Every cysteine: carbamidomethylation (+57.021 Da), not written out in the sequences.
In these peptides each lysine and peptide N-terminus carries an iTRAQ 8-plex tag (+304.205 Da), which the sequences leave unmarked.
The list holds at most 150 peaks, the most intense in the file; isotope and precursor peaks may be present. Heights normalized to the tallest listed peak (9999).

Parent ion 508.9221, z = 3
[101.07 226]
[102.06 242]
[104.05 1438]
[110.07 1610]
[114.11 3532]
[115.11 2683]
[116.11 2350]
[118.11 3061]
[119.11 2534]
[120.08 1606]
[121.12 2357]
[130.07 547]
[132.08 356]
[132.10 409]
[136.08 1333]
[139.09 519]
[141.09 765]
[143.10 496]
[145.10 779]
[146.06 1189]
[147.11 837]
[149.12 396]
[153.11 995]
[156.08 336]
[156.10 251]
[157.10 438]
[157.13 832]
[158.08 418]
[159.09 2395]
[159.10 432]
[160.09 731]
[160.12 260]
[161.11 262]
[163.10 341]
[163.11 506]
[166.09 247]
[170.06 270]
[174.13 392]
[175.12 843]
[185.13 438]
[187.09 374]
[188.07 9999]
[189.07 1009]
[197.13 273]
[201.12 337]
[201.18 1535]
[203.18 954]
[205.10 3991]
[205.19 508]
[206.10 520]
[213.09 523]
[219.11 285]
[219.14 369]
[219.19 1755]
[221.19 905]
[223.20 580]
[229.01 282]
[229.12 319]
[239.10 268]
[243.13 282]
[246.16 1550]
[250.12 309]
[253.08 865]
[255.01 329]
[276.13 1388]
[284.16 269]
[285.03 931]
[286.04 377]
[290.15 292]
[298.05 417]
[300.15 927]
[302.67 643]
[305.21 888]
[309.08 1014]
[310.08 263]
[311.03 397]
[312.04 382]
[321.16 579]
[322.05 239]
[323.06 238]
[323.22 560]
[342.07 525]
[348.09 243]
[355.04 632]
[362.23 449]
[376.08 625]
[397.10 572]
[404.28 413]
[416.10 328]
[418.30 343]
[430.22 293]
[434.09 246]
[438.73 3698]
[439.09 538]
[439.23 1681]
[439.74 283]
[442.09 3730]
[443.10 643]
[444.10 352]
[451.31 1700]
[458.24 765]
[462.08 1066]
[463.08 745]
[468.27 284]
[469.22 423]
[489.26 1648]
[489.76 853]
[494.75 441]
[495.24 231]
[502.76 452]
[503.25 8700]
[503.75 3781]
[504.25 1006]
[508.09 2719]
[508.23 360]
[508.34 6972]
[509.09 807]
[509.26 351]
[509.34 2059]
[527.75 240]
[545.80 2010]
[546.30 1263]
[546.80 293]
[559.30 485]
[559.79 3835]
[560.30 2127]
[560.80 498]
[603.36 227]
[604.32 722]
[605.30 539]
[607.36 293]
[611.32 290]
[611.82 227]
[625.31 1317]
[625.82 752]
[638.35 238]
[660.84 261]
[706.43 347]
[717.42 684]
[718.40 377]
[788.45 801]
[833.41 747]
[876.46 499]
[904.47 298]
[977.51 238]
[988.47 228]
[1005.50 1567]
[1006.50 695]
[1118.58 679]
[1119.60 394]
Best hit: HRYDEIMAW
How sure: strong
Other contenders: none
Modifications: only the fixed ones; Formula: C62[13C]7H101N18[15N]O18S; Precursor mass error: -3.5 ppm; Explained intensity: 41%; Species: Penaeus vannamei; Neutral mass: 1523.744 Da; Peptide ends: one end was not made by the enzyme; Order taken from the database: H1-D4
What each peak is:
102.06	E immonium
104.05	M immonium
110.07	H immonium
114.11	reporter ion
115.11	reporter ion
116.11	reporter ion
118.11	reporter ion
119.11	reporter ion
121.12	reporter ion
136.08	Y immonium
159.09	W immonium
187.09	y1-H2O+
205.10	y1+
206.10	y1+ isotope
276.13	y2+
430.22	b4-NH3++
438.73	b4++
439.23	b4++ isotope
439.74	b4++ 2nd isotope
503.25	b5++
503.75	b5++ isotope
504.25	b5++ 2nd isotope
559.79	b6++
560.30	b6++ isotope
560.80	b6++ 2nd isotope
625.31	b7++
625.82	b7++ isotope
876.46	b4+
977.51	a5+
988.47	b5-NH3+
1005.50	b5+
1006.50	b5+ isotope
1118.58	b6+

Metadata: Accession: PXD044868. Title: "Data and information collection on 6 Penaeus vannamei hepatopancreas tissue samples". The sample under study is from Penaeus vannamei. Sample details: material: hepatopancreas; treatment: white spot syndrome virus infection; time: 12 h post infection. Peptides were produced with trypsin as the protease. Recorded on Q Exactive HF.